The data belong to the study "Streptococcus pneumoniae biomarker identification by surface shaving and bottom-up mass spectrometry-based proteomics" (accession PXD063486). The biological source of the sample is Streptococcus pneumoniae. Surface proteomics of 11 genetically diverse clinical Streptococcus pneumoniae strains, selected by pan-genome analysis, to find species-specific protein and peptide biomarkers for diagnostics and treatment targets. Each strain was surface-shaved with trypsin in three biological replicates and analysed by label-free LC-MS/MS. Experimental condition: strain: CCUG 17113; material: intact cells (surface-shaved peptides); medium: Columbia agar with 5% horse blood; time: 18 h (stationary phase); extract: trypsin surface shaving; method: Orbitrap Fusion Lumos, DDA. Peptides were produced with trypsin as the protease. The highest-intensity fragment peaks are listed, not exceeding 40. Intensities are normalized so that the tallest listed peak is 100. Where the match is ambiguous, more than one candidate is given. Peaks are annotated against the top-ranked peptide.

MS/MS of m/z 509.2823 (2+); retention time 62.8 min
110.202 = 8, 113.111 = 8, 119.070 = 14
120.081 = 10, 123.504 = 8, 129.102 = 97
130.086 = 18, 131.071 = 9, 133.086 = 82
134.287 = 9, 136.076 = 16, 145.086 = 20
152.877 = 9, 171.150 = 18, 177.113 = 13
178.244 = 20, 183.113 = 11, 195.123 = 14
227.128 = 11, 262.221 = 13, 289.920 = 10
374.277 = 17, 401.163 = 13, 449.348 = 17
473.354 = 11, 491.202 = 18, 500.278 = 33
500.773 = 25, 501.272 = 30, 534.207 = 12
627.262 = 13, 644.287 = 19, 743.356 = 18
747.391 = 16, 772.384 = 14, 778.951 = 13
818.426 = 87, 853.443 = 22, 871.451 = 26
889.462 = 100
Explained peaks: [(129.102, "y1-H2O"), (130.086, "y1-NH3"), (183.113, "b2-NH3"), (374.277, "y3"), (500.278, "parent-H2O 2+"), (500.773, "parent-NH3 2+"), (501.272, "parent-NH3 2+ isotope"), (627.262, "b6-NH3"), (644.287, "b6"), (747.391, "y6"), (772.384, "b7"), (818.426, "y7"), (853.443, "b8-H2O"), (871.451, "b8"), (889.462, "y8")]
Possible sequences:
* KAAEEDKVK (prob. 0.99)
PTMs: none
Molecular formula: C43H76N12O16
Calculated mass: 1016.5502 Da
Mass error: -0.2 ppm
Measured neutral mass: 1016.550 Da
Residues the ladder does not order: E4-D6